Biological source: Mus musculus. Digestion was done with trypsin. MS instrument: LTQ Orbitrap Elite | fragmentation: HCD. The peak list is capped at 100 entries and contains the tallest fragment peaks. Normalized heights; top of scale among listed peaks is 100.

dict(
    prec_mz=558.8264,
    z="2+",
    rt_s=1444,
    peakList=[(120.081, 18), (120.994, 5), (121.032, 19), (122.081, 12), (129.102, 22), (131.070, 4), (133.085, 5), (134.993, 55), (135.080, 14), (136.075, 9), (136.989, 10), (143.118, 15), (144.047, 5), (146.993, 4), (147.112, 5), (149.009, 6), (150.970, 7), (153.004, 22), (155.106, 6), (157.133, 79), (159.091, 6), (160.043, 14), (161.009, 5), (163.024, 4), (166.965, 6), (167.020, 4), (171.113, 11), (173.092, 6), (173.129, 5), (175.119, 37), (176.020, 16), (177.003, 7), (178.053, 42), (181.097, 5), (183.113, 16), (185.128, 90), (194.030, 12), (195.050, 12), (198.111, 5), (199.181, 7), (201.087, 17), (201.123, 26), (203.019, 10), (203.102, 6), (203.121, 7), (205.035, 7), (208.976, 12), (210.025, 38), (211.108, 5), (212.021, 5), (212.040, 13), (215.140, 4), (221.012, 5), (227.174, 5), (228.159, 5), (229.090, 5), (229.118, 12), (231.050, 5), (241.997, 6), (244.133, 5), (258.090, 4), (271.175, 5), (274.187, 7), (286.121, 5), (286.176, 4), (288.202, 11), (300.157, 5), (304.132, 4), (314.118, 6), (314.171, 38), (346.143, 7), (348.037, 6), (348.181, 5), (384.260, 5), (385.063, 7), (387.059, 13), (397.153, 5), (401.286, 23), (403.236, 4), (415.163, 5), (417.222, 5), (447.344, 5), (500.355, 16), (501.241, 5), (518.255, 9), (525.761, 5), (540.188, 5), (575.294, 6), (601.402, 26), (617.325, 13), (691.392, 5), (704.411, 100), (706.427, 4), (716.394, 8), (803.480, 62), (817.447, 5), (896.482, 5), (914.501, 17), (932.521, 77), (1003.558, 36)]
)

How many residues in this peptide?
Length: 10 residues.

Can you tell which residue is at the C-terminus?
Arginine, R.

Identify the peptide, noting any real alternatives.
* LAEVCTVLLR - 0.99

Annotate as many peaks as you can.
y6 704.411; b2 185.128; a2 157.133; y8 932.521; y7 803.480; b3 314.171; y1 175.119; y9 1003.558; y5 601.402; internal TV 201.123; y3 401.286; internal AE 201.087; y4 500.355; internal TV-H2O 183.113; internal EV 229.118; y2 288.202; internal LL-CO 199.181; internal AE-CO 173.092; internal LL 227.174; internal VCT-H2O 286.121; internal TV-CO 173.129; y2-NH3 271.175; y3-NH3 384.260; internal AEV 300.157; internal EV-H2O 211.108; a3 286.176; internal VCT 304.132

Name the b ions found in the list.
b2 and b3.

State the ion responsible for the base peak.
The signal at m/z 704.411 is annotated y6: the last 6 residues (CTVLLR), charge 1+.